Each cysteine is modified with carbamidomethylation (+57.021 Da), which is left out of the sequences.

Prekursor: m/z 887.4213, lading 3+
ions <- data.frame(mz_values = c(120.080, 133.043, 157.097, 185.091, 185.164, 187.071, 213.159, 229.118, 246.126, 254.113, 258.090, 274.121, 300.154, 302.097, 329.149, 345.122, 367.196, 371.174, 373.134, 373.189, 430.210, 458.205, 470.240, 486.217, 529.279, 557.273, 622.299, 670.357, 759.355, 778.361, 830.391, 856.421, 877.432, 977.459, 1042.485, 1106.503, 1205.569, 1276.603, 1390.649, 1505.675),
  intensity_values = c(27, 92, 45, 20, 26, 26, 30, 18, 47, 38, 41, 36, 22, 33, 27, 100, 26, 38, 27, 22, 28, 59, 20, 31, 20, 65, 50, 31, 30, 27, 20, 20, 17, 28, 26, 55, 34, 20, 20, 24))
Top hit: SPCIVLADADLDNAVEFAHHGVFY (prob. 99%)
Modified residues: only the fixed ones
Elemental formula: C120H174N30O37S
Theoretical neutral mass: 2659.2377 Da
Protein match: Aldehyde dehydrogenase 1A1 (ALDH1A1, P00352)
Location: 274-297
Protein's organism: Homo sapiens
Fragment matches: 120.08 = immonium F | 133.04 = immonium C(cam) | 157.10 = a2 | 185.09 = b2 | 185.16 = int(IV-CO) | 187.07 = int(AD) | 213.16 = int(IV) | 229.12 = int(DL) | 246.13 = int(CI-CO) | 258.09 = int(PC) | 274.12 = int(CI) | 300.15 = int(LAD) | 302.10 = int(DAD) | 329.15 = y2 | 345.12 = b3 | 371.17 = int(PCI) | 373.13 = int(ADAD) | 373.19 = int(CIV) | 430.21 = a4 | 458.21 = b4 | 470.24 = int(PCIV) | 529.28 = a5 | 557.27 = b5 | 622.30 = y5 | 670.36 = b6 | 759.36 = y6 | 830.39 = y7 | 856.42 = b8 | 977.46 = y8 | 1042.49 = b10 | 1106.50 = y9 | 1205.57 = y10 | 1276.60 = y11 | 1390.65 = y12 | 1505.68 = y13

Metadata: The analysed material came from Homo sapiens. Sample details: clinical group: histologically normal; time: fetal; material: testis; extract: basic reversed-phase peptide fractionation; method: basic reversed-phase fractionation, LTQ Orbitrap Elite; fraction: 10. Precursors were fragmented using HCD.